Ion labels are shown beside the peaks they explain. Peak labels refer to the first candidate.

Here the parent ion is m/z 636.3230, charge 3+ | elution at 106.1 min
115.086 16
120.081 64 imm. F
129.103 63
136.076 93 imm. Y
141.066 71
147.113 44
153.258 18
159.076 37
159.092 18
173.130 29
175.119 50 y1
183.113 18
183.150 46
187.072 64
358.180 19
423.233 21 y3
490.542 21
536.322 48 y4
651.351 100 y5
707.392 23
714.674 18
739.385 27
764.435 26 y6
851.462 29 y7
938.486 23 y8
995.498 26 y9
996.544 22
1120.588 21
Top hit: GKDTFYSLGSSLDITFR (confidence 99%)
Modified residues: none
Elemental formula: C86H131N21O28
Calculated monoisotopic mass: 1905.9472 Da
Mass error: -0.0 ppm
Cleavages seen: 8 of 16
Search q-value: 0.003
From protein: Mannan-binding lectin serine protease 2 (MASP2, O00187)
Location: 102-118
Species: Homo sapiens
Observed mass: 1905.947 Da
Cleavage: one end was not made by the enzyme
Order not fixed by the main ion series: G1-L8, T15-F16

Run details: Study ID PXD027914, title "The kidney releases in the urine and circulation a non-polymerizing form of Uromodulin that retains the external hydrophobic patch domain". Organism(s): Homo sapiens. Immunoprecipitation with anti-THP+EHP antibody; urea denaturation, TCEP reduction, chloroacetamide alkylation, PNGase F deglycosylation, trypsin/LysC or chymotrypsin digestion, C18 cleanup; Orbitrap Fusion Lumos (CID or EThcD) or Exploris 480 with FAIMS. Conditions of this sample: material: urine; method: Orbitrap Exploris 480, FAIMS 3 compensation voltages, 180 min gradient. Protein digestion was performed with trypsin. Fragmentation | HCD.